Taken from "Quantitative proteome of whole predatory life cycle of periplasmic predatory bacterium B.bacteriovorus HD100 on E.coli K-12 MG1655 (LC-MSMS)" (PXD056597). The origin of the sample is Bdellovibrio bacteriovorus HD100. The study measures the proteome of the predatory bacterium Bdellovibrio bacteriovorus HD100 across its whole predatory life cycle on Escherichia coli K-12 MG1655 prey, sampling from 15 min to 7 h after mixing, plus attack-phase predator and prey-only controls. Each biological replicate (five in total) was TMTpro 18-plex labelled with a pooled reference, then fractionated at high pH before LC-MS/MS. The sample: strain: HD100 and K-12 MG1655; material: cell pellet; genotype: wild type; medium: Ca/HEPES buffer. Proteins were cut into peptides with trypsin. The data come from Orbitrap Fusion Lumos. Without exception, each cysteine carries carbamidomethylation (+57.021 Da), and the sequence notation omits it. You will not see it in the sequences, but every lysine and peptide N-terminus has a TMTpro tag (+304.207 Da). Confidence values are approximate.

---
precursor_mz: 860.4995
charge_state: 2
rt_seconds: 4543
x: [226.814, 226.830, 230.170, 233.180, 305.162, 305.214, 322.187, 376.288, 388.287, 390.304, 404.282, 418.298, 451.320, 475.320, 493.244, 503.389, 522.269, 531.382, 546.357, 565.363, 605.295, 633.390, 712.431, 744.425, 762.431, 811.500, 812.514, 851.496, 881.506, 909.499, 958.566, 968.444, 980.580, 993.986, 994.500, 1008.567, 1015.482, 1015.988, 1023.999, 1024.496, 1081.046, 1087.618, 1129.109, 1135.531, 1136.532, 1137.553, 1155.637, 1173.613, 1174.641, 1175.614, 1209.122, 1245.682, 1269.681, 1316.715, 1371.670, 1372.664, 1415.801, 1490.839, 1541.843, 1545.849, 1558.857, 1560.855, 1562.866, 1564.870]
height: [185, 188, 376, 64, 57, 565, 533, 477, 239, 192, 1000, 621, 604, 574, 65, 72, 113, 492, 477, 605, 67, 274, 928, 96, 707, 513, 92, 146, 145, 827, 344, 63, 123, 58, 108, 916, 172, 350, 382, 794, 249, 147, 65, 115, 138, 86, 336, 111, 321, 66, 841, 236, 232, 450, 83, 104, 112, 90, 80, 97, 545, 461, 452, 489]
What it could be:
#1 VAASEFVFNK (prob. 0.99)
Modified residues: only the fixed ones
Calculated mass: 1718.9853 Da
Error: -0.5 ppm
Cleavages seen: 9 of 9
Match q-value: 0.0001
Taxon: Bdellovibrio bacteriovorus
Observed mass: 1718.984 Da
Order not shown by the fragments: none
Ions assigned: y1 451.320; y2 565.363; y3 712.431; y4 811.500; y5 958.566; y6 1087.618; y7 1174.641; y8 1245.682; y9 1316.715; b1 404.282; b2 475.320; b3 546.357; b4 633.390; b5 762.431; b6 909.499; b7 1008.567; b8 1155.637; b9 1269.681; b5-18 744.425; a1 376.288; a6 881.506; p-18^2 851.496; tag ion 305.214